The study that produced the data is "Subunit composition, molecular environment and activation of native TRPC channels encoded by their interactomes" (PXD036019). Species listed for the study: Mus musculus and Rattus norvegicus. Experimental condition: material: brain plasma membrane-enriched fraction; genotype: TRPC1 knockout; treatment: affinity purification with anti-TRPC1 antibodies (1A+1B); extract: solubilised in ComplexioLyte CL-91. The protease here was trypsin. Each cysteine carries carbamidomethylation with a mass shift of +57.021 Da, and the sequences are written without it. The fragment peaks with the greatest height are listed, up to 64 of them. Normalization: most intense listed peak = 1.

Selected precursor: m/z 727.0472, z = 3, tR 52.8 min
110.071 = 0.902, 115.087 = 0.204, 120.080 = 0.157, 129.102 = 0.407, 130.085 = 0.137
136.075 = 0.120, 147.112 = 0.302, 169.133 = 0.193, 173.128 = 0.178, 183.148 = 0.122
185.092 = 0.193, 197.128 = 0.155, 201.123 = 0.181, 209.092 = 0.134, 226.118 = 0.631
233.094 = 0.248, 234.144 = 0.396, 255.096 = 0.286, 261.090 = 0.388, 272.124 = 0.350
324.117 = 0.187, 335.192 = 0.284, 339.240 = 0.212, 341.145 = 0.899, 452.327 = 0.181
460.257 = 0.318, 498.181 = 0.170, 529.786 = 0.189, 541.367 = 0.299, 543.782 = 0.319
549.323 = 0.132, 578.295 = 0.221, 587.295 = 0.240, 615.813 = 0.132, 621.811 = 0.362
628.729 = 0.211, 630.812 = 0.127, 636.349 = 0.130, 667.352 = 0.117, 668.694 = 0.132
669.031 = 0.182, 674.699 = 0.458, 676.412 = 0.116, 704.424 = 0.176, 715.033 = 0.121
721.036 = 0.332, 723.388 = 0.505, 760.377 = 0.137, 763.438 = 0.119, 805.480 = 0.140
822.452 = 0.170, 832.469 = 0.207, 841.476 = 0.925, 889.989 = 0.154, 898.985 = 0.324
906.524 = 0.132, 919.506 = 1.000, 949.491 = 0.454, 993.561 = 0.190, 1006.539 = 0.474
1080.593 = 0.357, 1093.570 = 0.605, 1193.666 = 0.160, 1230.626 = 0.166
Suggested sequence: (fo)-EPQDPLKLHSSPVSSTLTSK
ID confidence: leaning
Observed mass: 2178.120 Da
Labelled peaks: 110.07 [Imm-H] | 129.10 [y1-H2O] | 130.09 [y1-NH3] | 147.11 [y1] | 169.13 [internal PV-CO] | 185.09 [internal SP] | 197.13 [internal PV] | 226.12 [internal PQ] | 234.14 [y2] | 255.10 [b2] | 272.12 [internal SSP] | 335.19 [y3] | 339.24 [internal PLK] | 341.15 [internal PQD] | 452.33 [internal PLKL] | 460.26 [y9²⁺] | 498.18 [b4] | 543.78 [b9²⁺] | 549.32 [y5] | 578.30 [b10-H2O²⁺] | 587.30 [b10²⁺] | 615.81 [y12²⁺] | 621.81 [b11-H2O²⁺] | 630.81 [b11²⁺] | 636.35 [y6] | 674.70 [y19³⁺] | 676.41 [internal PLKLHS] | 721.04 [parent-H2O³⁺] | 723.39 [y7] | 822.45 [y8] | 832.47 [y16-H2O²⁺] | 841.48 [y16²⁺] | 889.99 [y17-H2O²⁺] | 898.99 [y17²⁺] | 919.51 [y9] | 949.49 [b8] | 1006.54 [y10] | 1093.57 [y11] | 1230.63 [y12]